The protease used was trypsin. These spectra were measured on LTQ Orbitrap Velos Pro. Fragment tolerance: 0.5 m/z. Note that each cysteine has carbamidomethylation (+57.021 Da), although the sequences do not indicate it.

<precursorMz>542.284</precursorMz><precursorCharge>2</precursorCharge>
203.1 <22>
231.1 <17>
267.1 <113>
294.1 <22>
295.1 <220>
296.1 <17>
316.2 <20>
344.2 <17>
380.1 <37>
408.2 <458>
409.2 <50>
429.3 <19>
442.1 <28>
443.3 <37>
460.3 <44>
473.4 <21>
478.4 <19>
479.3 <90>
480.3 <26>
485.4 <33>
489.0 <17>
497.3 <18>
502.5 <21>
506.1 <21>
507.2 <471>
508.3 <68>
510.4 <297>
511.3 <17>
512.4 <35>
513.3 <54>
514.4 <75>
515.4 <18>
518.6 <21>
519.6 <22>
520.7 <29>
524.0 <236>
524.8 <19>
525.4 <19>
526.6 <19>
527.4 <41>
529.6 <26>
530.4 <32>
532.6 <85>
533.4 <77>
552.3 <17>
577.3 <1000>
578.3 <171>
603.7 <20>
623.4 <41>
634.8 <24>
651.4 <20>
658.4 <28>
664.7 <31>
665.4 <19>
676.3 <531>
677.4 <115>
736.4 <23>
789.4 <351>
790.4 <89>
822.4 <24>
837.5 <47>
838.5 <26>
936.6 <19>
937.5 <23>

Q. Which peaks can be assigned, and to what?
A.
- y2 +M[Oxidation]K, 294.1
- y5 +PSV, 577.3
- y6 +V, 676.3
- y7 +L, 789.4
- b2 +M[Oxidation]F, 295.1
- b3 +L, 408.2
- b4 +V, 507.2
- b7 +PSV, 790.4
- b8 +M[Oxidation], 937.5
- y6-H2O, 658.4
- a2, 267.1
- a3, 380.1
- a4, 479.3
- b3 iso1, 409.2
- b4 iso1, 508.3
- y5 iso1, 578.3
- y6 iso1, 677.4

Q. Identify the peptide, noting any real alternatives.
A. M[Oxidation]FLVPSVM[Oxidation]K
How sure: confident